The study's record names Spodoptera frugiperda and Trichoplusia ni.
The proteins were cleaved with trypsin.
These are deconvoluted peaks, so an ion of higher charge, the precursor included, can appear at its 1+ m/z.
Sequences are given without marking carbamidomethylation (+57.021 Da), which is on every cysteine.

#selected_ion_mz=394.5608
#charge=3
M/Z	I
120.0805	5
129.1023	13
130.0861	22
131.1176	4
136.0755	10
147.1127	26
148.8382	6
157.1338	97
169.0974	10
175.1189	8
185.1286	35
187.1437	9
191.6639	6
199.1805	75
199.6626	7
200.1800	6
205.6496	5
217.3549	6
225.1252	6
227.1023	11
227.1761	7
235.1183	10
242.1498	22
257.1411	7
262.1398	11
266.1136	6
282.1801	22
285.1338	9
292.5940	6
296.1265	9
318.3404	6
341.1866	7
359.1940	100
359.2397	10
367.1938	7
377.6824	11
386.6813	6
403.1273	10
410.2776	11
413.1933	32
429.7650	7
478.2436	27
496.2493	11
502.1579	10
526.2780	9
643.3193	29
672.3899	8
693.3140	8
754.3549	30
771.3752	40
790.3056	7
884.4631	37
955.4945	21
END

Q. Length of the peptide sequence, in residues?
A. Number of residues: 10.

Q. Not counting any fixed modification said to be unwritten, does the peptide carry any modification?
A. The answer is no.

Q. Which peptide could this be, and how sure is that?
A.
#1 ILALQFHPDK (0.99)

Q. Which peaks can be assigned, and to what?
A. F immonium (120.0805), y1-H2O (129.1023), y1-NH3 (130.0861), y1 (147.1127), int LA-CO (157.1338), int LA (185.1286), a2 (199.1805), b2 (227.1761), int HP (235.1183), int LQ (242.1498), int FH-CO (257.1411), y2 (262.1398), int FH (285.1338), y3-H2O (341.1866), y3 (359.1940), y6-NH3 2+ (377.6824), int QFH (413.1933), y4-H2O (478.2436), y4 (496.2493), y9-NH3 2+ (526.2780), y5 (643.3193), y6-NH3 (754.3549), y6 (771.3752), y7 (884.4631), y8 (955.4945)

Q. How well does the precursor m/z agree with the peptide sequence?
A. Expected m/z 394.5608; deviation +0.1 ppm.

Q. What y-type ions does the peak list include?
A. y1, y2, y3, y4, y5, y6, y7 and y8.